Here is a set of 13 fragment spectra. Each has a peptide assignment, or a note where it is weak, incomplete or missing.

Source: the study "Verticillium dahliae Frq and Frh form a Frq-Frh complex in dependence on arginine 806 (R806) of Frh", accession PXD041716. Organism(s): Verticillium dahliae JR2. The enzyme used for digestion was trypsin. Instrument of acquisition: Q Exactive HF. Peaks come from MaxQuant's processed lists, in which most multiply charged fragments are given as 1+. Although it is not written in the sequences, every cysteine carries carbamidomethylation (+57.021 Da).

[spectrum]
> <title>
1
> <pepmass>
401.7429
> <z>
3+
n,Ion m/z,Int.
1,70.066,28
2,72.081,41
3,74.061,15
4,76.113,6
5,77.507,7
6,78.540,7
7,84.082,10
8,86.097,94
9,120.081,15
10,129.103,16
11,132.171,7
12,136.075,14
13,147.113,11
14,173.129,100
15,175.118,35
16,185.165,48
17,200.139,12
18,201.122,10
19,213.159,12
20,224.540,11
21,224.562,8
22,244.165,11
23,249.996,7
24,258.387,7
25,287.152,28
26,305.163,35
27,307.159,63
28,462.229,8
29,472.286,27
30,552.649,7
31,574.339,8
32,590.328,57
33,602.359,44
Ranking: no reliable match

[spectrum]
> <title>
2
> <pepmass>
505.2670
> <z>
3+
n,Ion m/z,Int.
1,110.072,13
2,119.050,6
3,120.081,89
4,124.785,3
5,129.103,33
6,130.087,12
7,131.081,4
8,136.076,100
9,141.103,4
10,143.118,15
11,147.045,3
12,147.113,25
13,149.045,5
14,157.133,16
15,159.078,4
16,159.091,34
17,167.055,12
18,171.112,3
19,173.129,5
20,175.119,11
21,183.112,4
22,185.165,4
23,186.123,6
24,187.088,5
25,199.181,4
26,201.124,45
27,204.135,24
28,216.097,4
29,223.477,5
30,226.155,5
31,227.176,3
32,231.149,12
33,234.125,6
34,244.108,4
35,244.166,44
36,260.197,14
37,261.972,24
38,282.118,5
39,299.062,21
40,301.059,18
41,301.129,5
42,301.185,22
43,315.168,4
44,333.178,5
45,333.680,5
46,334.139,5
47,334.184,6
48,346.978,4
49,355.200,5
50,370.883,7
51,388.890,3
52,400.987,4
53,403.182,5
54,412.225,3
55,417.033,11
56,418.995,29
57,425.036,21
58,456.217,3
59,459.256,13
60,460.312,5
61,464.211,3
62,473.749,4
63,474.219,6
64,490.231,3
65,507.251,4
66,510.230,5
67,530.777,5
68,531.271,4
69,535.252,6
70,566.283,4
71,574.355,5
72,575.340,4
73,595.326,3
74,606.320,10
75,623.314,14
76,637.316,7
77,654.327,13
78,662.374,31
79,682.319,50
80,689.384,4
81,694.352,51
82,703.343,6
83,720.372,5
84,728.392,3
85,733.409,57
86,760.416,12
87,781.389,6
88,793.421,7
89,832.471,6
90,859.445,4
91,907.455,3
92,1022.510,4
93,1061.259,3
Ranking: no reliable match

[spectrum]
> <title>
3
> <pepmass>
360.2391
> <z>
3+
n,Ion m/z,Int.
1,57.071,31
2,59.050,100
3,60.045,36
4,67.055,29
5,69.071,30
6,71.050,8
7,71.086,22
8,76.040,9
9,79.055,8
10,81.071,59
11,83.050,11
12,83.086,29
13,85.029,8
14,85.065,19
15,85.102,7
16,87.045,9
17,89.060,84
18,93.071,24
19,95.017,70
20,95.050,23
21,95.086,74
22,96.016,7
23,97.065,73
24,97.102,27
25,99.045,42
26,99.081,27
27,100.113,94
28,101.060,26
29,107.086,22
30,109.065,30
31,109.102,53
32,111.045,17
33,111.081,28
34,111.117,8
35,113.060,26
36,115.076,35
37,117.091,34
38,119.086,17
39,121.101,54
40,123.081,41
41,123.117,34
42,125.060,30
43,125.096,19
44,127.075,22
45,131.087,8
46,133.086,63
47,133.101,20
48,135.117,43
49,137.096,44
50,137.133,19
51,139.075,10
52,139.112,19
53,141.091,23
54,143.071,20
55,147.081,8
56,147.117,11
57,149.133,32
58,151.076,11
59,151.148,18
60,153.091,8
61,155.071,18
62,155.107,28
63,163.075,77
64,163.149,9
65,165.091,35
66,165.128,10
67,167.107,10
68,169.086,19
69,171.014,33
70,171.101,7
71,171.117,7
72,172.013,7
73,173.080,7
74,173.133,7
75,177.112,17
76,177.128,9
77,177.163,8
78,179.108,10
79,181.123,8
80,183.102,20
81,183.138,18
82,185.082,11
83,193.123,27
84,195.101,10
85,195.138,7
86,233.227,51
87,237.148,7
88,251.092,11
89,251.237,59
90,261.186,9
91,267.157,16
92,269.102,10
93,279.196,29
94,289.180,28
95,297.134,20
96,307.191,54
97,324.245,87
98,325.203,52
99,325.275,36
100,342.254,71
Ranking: unassigned

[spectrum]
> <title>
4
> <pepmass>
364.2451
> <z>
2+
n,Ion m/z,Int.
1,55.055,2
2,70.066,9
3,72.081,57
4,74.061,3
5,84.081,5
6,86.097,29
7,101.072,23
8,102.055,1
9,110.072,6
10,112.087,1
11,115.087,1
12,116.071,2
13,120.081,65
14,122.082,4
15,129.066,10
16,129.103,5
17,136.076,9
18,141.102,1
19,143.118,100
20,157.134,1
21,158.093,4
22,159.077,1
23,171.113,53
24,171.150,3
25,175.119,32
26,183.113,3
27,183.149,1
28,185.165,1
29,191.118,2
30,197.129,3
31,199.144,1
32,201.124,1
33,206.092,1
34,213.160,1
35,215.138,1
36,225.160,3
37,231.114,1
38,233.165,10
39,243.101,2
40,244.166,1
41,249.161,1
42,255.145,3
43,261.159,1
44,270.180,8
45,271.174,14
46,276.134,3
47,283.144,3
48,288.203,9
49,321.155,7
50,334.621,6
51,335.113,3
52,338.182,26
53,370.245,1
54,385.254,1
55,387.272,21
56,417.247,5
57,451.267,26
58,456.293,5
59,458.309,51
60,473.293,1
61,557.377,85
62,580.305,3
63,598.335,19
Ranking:
  AVVAVLR | favoured
Marked peaks: imm(V) at 72.081; imm(L/I) at 86.097; imm(R-NH3) at 112.087; a2 at 143.118; y1-NH3 at 158.093; b2 at 171.113; VV-CO internal at 171.150; y1 at 175.119; VL-CO internal at 185.165; VV internal at 199.144; VL internal at 213.160; b3 at 270.180; y2-NH3 at 271.174; y2 at 288.203; y3-NH3 at 370.245; y3 at 387.272; y4 at 458.309; y5 at 557.377

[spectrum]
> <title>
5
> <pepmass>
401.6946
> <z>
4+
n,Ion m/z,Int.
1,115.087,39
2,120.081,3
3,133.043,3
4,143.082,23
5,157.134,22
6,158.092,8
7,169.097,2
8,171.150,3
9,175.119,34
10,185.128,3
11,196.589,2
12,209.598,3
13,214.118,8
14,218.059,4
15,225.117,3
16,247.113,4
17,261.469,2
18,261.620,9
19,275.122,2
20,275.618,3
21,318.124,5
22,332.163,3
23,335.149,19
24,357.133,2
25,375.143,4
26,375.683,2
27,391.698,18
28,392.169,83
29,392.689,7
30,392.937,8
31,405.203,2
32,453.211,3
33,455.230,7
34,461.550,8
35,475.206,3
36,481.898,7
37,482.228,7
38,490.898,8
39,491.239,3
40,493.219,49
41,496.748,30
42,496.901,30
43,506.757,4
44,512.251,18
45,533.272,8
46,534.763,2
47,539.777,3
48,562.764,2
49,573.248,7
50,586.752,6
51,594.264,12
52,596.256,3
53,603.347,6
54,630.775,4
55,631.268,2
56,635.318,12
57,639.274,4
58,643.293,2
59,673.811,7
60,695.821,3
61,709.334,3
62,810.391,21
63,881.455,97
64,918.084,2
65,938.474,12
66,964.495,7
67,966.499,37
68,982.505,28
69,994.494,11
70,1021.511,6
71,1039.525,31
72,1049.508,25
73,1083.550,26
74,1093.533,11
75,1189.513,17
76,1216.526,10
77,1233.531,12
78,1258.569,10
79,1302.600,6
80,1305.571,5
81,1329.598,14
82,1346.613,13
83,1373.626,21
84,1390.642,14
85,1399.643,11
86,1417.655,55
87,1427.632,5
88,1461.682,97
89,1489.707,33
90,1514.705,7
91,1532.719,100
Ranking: no confident match

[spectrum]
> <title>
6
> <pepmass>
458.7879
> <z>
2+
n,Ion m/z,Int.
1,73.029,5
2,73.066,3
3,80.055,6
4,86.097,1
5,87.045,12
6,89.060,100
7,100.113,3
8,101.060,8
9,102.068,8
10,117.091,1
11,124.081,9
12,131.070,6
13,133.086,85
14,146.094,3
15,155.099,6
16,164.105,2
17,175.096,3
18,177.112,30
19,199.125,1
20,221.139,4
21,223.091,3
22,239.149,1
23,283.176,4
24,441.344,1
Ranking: no reliable match

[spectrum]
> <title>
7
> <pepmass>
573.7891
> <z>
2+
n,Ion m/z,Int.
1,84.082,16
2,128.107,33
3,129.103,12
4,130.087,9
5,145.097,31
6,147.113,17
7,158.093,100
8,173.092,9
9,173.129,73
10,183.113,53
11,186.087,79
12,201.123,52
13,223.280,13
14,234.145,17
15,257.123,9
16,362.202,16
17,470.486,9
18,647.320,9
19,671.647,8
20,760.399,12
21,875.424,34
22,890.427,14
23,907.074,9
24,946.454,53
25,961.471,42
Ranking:
  VTADNANVQSK | probable
Precursor mass error: -3.5 ppm | Intensity explained: 80% | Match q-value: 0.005 | Residues the ladder does not order: V1-T2, N5-V8
Marked peaks: imm(K-NH3) at 84.082; y1-H2O at 129.103; y1-NH3 at 130.087; TA-CO internal at 145.097; y1 at 147.113; NA-CO internal at 158.093; TA internal at 173.092; a2 at 173.129; b2-H2O at 183.113; NA internal at 186.087; b2 at 201.123; y2 at 234.145; y3 at 362.202; y7 at 760.399; y8 at 875.424; y9 at 946.454

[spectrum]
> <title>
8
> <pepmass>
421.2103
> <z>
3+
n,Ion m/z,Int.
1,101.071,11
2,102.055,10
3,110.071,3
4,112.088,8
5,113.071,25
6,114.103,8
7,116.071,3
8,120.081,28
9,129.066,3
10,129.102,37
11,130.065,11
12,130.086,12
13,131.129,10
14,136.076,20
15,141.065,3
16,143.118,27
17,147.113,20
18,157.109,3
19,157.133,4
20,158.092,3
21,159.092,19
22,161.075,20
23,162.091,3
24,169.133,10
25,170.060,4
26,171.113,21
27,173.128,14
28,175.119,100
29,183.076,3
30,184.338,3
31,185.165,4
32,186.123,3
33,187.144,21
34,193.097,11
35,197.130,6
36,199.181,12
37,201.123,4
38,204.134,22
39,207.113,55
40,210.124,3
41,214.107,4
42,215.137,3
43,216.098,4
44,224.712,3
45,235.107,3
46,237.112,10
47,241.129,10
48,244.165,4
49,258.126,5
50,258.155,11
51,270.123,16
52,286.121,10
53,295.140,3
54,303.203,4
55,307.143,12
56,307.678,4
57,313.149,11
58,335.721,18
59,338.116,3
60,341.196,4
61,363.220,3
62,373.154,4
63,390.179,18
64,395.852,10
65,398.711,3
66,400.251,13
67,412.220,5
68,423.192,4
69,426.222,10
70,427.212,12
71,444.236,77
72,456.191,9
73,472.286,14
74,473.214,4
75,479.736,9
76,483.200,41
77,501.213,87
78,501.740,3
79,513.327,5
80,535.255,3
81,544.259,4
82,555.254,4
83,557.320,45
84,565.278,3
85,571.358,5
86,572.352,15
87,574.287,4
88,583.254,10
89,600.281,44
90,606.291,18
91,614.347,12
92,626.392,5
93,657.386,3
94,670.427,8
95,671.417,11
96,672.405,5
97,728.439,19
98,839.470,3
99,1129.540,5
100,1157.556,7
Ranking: unassigned

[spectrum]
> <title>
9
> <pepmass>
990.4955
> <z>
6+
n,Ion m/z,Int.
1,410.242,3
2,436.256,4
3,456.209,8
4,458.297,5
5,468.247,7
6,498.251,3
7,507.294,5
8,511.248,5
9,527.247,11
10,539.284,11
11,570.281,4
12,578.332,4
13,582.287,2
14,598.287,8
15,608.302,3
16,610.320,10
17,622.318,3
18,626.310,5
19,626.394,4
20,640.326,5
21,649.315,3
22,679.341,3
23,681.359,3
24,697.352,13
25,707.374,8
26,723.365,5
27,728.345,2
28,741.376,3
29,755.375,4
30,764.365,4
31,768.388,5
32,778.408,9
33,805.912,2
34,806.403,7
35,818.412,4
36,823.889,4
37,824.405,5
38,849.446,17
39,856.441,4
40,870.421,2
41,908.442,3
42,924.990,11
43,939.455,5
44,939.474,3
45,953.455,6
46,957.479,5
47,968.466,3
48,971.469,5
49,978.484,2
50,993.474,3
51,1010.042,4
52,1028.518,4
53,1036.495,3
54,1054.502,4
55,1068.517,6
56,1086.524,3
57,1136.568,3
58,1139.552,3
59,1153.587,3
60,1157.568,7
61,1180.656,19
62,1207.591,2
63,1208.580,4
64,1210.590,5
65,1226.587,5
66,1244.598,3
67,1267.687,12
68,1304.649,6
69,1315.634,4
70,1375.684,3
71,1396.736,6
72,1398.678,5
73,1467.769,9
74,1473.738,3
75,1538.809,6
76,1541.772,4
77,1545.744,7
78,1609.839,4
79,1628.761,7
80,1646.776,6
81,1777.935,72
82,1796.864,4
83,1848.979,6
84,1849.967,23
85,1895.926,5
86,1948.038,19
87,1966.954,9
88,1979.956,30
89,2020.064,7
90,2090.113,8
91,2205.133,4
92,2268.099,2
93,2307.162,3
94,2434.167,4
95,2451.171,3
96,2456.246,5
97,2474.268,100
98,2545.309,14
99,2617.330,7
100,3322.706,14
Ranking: unassigned

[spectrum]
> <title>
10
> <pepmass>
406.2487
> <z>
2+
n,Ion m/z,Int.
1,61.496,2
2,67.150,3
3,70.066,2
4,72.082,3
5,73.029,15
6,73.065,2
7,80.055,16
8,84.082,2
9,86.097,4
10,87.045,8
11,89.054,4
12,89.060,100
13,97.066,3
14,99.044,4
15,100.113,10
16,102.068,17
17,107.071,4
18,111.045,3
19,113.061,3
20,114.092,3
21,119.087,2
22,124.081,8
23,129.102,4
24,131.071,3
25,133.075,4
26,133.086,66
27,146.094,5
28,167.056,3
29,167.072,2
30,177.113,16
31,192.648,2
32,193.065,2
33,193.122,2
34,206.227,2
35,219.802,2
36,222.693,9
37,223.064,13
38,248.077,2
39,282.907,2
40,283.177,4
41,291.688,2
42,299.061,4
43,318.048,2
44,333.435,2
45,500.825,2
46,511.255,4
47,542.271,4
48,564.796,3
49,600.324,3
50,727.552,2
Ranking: not identified

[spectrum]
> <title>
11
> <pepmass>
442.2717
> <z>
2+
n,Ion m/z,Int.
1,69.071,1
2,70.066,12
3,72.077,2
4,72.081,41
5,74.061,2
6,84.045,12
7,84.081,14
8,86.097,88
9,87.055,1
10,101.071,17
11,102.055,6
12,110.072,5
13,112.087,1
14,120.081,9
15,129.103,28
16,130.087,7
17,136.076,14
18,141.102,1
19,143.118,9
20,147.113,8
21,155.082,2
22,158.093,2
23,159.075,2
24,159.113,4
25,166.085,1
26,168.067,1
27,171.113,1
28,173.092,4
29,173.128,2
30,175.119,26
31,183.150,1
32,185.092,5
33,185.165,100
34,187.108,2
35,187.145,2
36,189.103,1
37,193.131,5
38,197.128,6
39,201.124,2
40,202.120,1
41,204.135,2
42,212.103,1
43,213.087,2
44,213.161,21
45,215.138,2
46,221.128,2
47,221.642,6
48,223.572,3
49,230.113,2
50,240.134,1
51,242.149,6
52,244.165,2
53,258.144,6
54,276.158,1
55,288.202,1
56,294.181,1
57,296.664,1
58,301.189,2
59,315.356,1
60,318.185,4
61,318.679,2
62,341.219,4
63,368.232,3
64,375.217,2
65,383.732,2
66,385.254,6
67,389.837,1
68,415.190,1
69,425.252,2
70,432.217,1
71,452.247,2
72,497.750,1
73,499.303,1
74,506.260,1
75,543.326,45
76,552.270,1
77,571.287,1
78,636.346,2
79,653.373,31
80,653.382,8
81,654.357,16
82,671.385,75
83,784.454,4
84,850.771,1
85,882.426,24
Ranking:
  VIQTGPIR | secure
Precursor mass error: +0.2 ppm | Intensity explained: 69% | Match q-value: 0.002 | Species: Verticillium dahliae | Residues the ladder does not order: V1-I2
Marked peaks: imm(P) at 70.066; imm(V) at 72.081; imm(T) at 74.061; imm(Q-NH3) at 84.045; imm(L/I) at 86.097; imm(Q) at 101.071; imm(R-NH3) at 112.087; GP internal at 155.082; y1-NH3 at 158.093; y1 at 175.119; a2 at 185.165; QT-CO internal at 202.120; QT-H2O internal at 212.103; b2 at 213.161; y4++ at 221.642; QT internal at 230.113; IQ internal at 242.149; y2 at 288.202; b3 at 341.219; y3-NH3 at 368.232; y7-H2O++ at 383.732; y3 at 385.254; y4-NH3 at 425.252; y5 at 543.326; y6-H2O at 653.373; y6-NH3 at 654.357; y6 at 671.385

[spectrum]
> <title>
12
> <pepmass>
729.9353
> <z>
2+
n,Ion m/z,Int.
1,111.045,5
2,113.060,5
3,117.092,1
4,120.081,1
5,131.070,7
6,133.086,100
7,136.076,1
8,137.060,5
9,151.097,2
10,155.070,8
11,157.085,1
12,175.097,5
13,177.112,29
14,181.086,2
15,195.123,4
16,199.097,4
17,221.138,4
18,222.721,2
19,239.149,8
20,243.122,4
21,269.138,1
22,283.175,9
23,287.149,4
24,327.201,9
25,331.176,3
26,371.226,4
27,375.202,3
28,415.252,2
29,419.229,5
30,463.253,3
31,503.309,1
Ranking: unassigned

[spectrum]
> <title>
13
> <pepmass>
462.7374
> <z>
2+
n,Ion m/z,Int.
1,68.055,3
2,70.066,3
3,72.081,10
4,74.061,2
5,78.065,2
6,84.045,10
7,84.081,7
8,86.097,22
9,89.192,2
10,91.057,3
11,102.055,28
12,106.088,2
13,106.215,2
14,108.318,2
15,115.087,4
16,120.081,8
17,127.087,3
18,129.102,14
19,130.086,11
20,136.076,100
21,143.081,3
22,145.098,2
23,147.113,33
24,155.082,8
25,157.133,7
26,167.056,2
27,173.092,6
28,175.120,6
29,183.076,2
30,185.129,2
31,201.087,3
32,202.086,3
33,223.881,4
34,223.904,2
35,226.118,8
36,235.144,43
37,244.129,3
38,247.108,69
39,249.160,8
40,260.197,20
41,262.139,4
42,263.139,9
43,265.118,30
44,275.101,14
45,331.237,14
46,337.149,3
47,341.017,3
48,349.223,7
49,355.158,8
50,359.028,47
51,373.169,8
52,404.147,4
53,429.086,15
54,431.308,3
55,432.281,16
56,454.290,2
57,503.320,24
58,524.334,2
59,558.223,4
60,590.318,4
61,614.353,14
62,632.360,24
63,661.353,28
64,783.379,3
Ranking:
  EYEATAIK | secure
Precursor mass error: +0.3 ppm | Intensity explained: 57% | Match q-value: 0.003 | Species: Verticillium dahliae | Residues the ladder does not order: E1-Y2
Marked peaks: imm(T) at 74.061; imm(E-H2O) at 84.045; imm(K-NH3) at 84.081; imm(L/I) at 86.097; a1 at 102.055; y1-H2O at 129.102; y1-NH3 at 130.086; imm(Y) at 136.076; AT-CO internal at 145.098; y1 at 147.113; AT-H2O internal at 155.082; AI-CO internal at 157.133; AT internal at 173.092; EA-H2O internal at 183.076; AI internal at 185.129; EA internal at 201.087; ATA-H2O internal at 226.118; ATA internal at 244.129; y2 at 260.197; a2 at 265.118; b2-H2O at 275.101; y3 at 331.237; EATA internal at 373.169; b3-H2O at 404.147; y4 at 432.281; y5 at 503.320; y6-H2O at 614.353; y6 at 632.360